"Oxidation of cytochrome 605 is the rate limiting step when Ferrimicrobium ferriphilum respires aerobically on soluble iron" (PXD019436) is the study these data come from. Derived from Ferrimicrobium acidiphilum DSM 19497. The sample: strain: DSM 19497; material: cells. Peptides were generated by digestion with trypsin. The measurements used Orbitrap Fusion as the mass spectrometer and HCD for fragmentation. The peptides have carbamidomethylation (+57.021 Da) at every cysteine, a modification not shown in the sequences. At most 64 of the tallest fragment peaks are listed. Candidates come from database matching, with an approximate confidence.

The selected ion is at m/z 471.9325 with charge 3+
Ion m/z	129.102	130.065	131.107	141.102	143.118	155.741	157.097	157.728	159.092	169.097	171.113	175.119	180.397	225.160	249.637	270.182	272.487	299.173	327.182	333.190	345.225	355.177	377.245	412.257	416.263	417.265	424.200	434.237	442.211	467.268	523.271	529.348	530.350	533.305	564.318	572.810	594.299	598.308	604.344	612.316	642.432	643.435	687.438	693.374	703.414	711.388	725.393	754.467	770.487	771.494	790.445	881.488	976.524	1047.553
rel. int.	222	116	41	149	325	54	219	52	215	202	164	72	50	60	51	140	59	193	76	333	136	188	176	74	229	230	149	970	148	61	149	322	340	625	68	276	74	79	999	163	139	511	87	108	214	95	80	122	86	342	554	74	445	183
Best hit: GVIPAWSVAVTGTR
ID confidence: 0.99
Mods: none | Error: -1.4 ppm | Matched intensity: 58% | Bonds covered: 11 of 13 | Organism: Ferrimicrobium acidiphilum | Measured neutral mass: 1412.776 Da
Peak identities: a2 129.10; internal PA-CO 141.10; b2 157.10; imm. W 159.09; internal PA 169.10; y1 175.12; b3 270.18; y3 333.19; internal PAW 355.18; y4 434.24; internal PAWS 442.21; y5 533.31; y11 2+ 572.81; y6 604.34; internal PAWSVA 612.32; b7-H2O 693.37; y7 703.41; b7 711.39; y8 790.45; b9 881.49; y9 976.52; y10 1047.55
Looks chimeric with: GLQLLAGLR, 2+, precursor 470.80. Ions: b2 171.11; b3 299.17; y3 345.23; b4 412.26; y4 416.26; y5 529.35; y6 642.43; y7 770.49